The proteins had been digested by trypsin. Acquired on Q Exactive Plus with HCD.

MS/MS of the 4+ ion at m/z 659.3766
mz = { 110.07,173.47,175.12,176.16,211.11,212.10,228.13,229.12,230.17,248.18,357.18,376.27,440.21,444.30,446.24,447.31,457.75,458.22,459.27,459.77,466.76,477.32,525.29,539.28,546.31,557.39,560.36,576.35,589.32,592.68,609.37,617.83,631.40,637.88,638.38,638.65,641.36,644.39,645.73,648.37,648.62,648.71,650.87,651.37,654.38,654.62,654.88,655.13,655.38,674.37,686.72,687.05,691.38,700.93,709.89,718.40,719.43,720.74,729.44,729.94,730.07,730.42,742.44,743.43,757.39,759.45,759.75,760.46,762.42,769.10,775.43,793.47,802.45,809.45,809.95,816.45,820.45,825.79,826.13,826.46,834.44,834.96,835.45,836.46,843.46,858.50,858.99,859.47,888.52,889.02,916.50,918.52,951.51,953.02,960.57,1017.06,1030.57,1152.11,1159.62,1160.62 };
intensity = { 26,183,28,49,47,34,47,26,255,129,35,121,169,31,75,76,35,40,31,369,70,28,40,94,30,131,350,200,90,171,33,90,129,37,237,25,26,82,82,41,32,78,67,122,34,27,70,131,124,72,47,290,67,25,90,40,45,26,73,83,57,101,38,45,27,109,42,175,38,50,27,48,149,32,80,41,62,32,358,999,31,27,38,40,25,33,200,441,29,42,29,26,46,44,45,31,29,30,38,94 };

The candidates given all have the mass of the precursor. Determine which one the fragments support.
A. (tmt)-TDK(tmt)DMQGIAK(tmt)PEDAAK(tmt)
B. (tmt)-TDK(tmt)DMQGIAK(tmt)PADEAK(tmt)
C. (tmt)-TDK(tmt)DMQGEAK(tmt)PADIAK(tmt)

It is B, (tmt)-TDK(tmt)DMQGIAK(tmt)PADEAK(tmt).

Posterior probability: 0.99
Annotation:
y1: 376.27
y2: 447.31
y3: 576.35
y4: 691.38
y5: 762.42
y6: 859.47
y8++: 644.39
y9++: 700.93
y10++: 729.44
y11++: 793.47
y12++: 858.99
y13++: 916.50
y14+++: 730.42
b2: 446.24
b4: 918.52
b4++: 459.77
b5++: 525.29
b6++: 589.32
b7++: 617.83
b8++: 674.37
b9++: 709.89
b10++: 888.52
b10+++: 592.68
b12+++: 648.71
b13+++: 687.05
b14+++: 730.07
b6-H2O: 1159.62
precursor-H2O++++: 654.88
precursor-NH3++++: 655.13
cleaved tag: 230.17
precursor-NH3++++ isotope: 655.38
y10++ isotope: 729.94
b10++ isotope: 889.02